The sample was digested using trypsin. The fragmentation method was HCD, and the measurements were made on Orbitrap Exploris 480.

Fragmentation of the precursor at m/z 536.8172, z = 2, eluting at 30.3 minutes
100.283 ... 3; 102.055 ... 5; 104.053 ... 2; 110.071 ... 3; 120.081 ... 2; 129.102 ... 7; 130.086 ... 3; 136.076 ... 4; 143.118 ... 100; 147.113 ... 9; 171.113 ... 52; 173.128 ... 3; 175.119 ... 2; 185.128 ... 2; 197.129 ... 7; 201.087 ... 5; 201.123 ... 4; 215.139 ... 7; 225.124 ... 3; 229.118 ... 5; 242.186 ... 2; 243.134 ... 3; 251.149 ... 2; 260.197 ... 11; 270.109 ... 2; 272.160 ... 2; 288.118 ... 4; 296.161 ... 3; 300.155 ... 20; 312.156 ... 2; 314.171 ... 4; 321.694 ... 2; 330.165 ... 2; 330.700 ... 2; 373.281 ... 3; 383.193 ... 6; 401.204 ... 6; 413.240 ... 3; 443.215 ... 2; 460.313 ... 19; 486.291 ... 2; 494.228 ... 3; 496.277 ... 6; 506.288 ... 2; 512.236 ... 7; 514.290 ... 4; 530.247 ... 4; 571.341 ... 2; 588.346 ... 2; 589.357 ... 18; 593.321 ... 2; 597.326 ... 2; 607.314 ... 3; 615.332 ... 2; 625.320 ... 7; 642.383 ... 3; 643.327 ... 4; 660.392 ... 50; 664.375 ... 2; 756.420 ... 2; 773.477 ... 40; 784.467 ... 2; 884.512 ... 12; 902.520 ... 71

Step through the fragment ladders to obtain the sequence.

Converting the precursor at m/z 536.8172 (2+) to neutral mass gives 1071.620 Da.

Reading the y ions from the C-terminus, with water plus a proton (19.018) as the start:
y1 147.113: +128.095 = K
y2 260.197: +113.084 = L/I
y3 373.281: +113.084 = L/I
y4 460.313: +87.032 = S
y5 589.357: +129.044 = E
y6 660.392: +71.035 = A
y7 773.477: +113.085 = L/I
y8 902.520: +129.043 = E
Step from the last y ion to MH+: 170.11 = a gap, perhaps A + V, or G + L/I

b series | from N-terminus | start H+ (1.007):
b2 171.113: +170.106 = a gap, perhaps A + V, or G + L/I
b3 300.155: +129.042 = E
b4 413.240: +113.085 = L/I

Sequence with mass gaps: <gap 170.106>ELAESLLK. Any L could be I.

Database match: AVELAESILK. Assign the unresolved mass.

AV weighs 170.106, for the gap of 170.106.
Calculated mass 1071.618 Da; observed 1071.620 Da.

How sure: very strong, 99%
Ion assignments: 102.055 (imm E) | 129.102 (y(1)-H2O) | 130.086 (y(1)-NH3) | 143.118 (a(2)) | 147.113 (y(1)) | 171.113 (b(2)) | 173.128 (SI-CO internal) | 185.128 (LA internal) | 201.087 (AE internal) | 201.123 (SI internal) | 215.139 (EL-CO internal) | 225.124 (EL-H2O internal) | 229.118 (VE internal) | 242.186 (y(2)-H2O) | 243.134 (EL internal) | 260.197 (y(2)) | 270.109 (AES-H2O internal) | 272.160 (a(3)) | 288.118 (AES internal) | 296.161 (ELA-H2O internal) | 300.155 (b(3)) | 312.156 (ESI-H2O internal) | 314.171 (ELA internal) | 321.694 (y(6)-H2O(2+)) | 330.165 (ESI internal) | 330.700 (y(6)(2+)) | 373.281 (y(3)) | 401.204 (LAES internal) | 413.240 (b(4)) | 443.215 (ELAE internal) | 460.313 (y(4)) | 571.341 (y(5)-H2O) | 589.357 (y(5)) | 642.383 (y(6)-H2O) | 660.392 (y(6)) | 773.477 (y(7)) | 884.512 (y(8)-H2O) | 902.520 (y(8))